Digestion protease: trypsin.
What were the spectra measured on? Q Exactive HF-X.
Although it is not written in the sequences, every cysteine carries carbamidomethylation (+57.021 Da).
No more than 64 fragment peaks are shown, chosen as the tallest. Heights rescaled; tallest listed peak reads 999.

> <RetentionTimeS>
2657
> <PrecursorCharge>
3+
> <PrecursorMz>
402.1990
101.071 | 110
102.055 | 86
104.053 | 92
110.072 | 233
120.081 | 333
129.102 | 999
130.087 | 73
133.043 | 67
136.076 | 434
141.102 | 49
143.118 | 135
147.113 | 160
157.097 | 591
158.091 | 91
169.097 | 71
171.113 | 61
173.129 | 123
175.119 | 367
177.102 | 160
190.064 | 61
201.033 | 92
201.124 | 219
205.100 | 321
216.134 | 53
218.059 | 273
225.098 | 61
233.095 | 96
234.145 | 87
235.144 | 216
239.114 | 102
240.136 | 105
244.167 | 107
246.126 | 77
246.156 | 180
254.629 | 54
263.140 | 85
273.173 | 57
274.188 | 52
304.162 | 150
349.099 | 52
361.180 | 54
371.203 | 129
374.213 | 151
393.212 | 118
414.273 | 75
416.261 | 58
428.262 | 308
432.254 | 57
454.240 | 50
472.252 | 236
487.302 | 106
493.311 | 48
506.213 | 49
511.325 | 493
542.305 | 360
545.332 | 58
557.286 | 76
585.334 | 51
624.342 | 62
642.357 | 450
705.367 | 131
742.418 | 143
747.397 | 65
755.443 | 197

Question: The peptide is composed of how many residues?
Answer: Number of residues: 11.

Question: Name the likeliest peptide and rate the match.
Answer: TMGCLGITHSK
Confidence in the match: confident
Alternatives: none in contention

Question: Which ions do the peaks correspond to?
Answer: imm. M (104.053); imm. H (110.072); y1-H2O (129.102); y1-NH3 (130.087); imm. C(cam) (133.043); y1 (147.113); y3-H2O^2 (177.102); a2 (205.100); y2-H2O (216.134); b2 (233.095); y2 (234.145); internal-MGC (349.099); y3 (371.203); y4-H2O (454.240); y4 (472.252); y5 (585.334); y6-H2O (624.342); y6 (642.357); y7 (755.443)

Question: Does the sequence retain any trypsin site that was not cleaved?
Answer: Count: 0.

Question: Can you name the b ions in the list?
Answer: b2.